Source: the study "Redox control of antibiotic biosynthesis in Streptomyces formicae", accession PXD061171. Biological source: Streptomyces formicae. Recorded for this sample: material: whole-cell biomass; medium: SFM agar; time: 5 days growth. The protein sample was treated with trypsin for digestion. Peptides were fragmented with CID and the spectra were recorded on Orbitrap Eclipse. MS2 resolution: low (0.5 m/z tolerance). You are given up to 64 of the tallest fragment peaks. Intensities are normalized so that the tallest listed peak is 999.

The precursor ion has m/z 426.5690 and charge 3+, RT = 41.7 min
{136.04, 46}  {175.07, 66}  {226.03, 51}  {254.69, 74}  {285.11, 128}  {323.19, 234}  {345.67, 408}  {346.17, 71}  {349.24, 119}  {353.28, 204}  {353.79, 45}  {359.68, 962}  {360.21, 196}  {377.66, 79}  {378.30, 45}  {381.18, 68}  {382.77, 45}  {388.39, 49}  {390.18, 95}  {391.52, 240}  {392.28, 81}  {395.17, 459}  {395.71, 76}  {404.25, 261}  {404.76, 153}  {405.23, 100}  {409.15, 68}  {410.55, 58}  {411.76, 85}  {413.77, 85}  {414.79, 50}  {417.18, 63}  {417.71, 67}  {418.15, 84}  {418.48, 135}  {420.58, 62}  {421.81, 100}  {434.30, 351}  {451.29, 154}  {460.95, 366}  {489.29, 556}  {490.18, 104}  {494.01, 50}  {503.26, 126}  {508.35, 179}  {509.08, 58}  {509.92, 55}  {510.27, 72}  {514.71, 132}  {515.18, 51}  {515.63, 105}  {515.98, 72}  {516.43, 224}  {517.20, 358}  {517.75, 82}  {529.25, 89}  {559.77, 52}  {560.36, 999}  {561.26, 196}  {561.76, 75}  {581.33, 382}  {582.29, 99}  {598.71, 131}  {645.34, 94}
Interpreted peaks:
175.07	y1
349.24	y7^2+
359.68	b3^2+
395.17	b4^2+
434.30	b1
489.29	y5
490.18	y5 13C
503.26	b7^2+
560.36	y6
561.26	y6 13C
581.33	b2
582.29	b2 13C
Sequence: (tmtpro)-EFHAGASVR
Confidence: 0.99
Modifications: a TMTpro tag on the N-terminus
Chemical formula: C50[13C]7H89N15[15N]2O16
Calculated mass: 1276.6849 Da
Precursor error: +0.2 ppm
From protein: NACHT domain-containing protein (KY5_1573, A0A291Q4E5)
Location: 51-59
Organism: Streptomyces formicae
Observed mass: 1276.685 Da